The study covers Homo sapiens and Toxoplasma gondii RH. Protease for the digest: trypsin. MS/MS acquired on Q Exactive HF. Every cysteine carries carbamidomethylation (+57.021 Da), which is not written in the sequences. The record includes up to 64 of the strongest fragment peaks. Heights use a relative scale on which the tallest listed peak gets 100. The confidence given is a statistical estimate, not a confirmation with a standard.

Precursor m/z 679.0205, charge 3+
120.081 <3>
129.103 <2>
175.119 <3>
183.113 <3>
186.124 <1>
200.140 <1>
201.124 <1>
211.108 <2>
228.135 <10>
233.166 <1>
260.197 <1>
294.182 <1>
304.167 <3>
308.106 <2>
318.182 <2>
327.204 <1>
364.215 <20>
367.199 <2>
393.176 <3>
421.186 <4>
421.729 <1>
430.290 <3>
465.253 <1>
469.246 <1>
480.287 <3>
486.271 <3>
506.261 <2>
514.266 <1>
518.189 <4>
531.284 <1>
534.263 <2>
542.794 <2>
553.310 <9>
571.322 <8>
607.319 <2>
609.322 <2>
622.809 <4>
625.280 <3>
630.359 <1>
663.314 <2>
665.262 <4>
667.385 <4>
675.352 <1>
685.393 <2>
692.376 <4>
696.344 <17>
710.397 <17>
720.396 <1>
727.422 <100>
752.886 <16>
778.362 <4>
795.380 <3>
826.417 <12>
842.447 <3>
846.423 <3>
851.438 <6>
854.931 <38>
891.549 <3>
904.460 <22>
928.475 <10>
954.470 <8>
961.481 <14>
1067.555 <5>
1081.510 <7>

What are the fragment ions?
727.422: y6
854.931: y14++
904.460: y15++
364.215: y6++
710.397: y6-NH3
696.344: y11++
752.886: y12++
961.481: y16++
826.417: y13++
228.135: b2
553.310: int PAEVR
954.470: y8-NH3
1067.555: y9-NH3
622.809: y10++
175.119: y1
430.290: y3
842.447: y7
120.081: Imm-F
846.423: y14-NH3++
304.167: int VGF
318.182: int GFI
211.108: b2-NH3
308.106: int FC
367.199: b4-NH3
542.794: y9++
514.266: b5-NH3
421.729: y7++
200.140: a2
327.204: b3
465.253: int GFIF

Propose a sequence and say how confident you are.
1. LNVGFIFCIEDPAEVRR [99%]

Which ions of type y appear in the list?
y1, y3, y6, y7, y9, y10, y11, y12, y13, y14, y15 and y16.

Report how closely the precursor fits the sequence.
With a calculated m/z of 679.0192, the error comes to +2.0 ppm.

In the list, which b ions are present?
b2 and b3.